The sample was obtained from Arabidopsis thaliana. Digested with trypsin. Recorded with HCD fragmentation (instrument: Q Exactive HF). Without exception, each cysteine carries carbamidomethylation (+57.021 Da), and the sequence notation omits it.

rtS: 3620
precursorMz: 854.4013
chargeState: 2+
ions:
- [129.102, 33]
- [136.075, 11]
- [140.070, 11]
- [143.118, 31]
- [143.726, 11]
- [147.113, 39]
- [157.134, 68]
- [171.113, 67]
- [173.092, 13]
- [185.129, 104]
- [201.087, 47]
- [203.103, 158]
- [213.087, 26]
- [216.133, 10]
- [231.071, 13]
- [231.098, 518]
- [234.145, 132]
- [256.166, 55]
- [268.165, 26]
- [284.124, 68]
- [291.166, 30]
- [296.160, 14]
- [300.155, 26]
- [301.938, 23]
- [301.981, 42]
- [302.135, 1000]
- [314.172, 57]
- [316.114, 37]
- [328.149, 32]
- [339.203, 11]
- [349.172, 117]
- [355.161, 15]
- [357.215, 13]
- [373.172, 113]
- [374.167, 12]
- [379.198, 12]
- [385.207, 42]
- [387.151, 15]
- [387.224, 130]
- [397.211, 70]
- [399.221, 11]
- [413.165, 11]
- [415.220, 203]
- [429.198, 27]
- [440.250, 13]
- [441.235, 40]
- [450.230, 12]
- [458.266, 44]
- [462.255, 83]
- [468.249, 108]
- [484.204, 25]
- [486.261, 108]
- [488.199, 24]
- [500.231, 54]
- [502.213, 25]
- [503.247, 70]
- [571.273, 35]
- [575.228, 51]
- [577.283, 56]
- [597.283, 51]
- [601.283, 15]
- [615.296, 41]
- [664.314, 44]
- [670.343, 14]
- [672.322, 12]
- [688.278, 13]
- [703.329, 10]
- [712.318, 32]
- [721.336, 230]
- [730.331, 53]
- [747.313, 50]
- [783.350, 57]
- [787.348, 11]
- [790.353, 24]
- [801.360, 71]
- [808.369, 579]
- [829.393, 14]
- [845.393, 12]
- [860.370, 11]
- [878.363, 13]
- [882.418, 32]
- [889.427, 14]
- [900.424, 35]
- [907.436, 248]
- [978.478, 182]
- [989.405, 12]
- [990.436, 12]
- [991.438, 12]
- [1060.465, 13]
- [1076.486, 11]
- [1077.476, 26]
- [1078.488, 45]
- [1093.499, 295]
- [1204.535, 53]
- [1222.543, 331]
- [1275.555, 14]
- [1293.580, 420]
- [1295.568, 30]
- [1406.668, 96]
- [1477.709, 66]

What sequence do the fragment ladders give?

Since the precursor at m/z 854.4013 has charge 2+, its neutral mass is 1706.788 Da.

y series, read from the C-terminus, starting from water plus a proton (19.018):
y1 147.113: +128.095 = K
y2 234.145: +87.032 = S
y3 349.172: +115.027 = D
y4 462.255: +113.083 = L/I
y5 577.283: +115.028 = D
y6 664.314: +87.031 = S
y7 721.336: +57.022 = G
y8 808.369: +87.033 = S
y9 907.436: +99.067 = V
y10 978.478: +71.042 = A
y11 1093.499: +115.021 = D
y12 1222.543: +129.044 = E
y13 1293.580: +71.037 = A
y14 1406.668: +113.088 = L/I
y15 1477.709: +71.041 = A
Step from the final y ion to the whole peptide (MH+): 230.09 = tentatively E + T, order unknown

For the b series, read from the N-terminus and start from a proton (1.007):
b2 231.098: +230.091 = tentatively E + T, or M + V, order unknown
b3 302.135: +71.037 = A
b4 415.220: +113.085 = L/I
b5 486.261: +71.041 = A
b6 615.296: +129.035 = E
b7 730.331: +115.035 = D
b8 801.360: +71.029 = A
b9 900.424: +99.064 = V

So far the sequence reads [gap 230.091]ALAEDAVSGSDLDSK, with masses in place of the unread parts. L = Leu or Ile.

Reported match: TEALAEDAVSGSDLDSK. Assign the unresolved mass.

230.091 = TE (calculated 230.090)
Total: 1706.785 Da calculated, 1706.788 Da from the precursor.

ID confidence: 0.99
Peak annotations: b3 302.14; y8 808.37; b2 231.10; y13 1293.58; y12 1222.54; y11 1093.50; y9 907.44; y7 721.34; b4 415.22; y10 978.48; a2 203.10; y2 234.15; a4 387.22; y3 349.17; internal DAVS 373.17; b5 486.26; b5-H2O 468.25; internal AL 185.13; y14 1406.67; y4 462.26; b8 801.36; b4-H2O 397.21; b3-H2O 284.12; internal AL-CO 157.13; internal AV 171.11; y15 1477.71; b8-H2O 783.35; internal EAL 314.17; y5 577.28; internal ALA 256.17; y12-H2O 1204.54; b7 730.33; b6-H2O 597.28; internal EA 201.09; y6 664.31; internal EALA 385.21; b6 615.30; y1 147.11; internal AED 316.11; b9 900.42; y1-H2O 129.10; b9-H2O 882.42; b7-H2O 712.32; internal AV-CO 143.12; internal LAED 429.20; b2-H2O 213.09; y8-H2O 790.35; internal AEDA 387.15; internal EAL-H2O 296.16; y9-H2O 889.43; internal EA-CO 173.09; p-H2O^2 845.39; y7-H2O 703.33; y2-H2O 216.13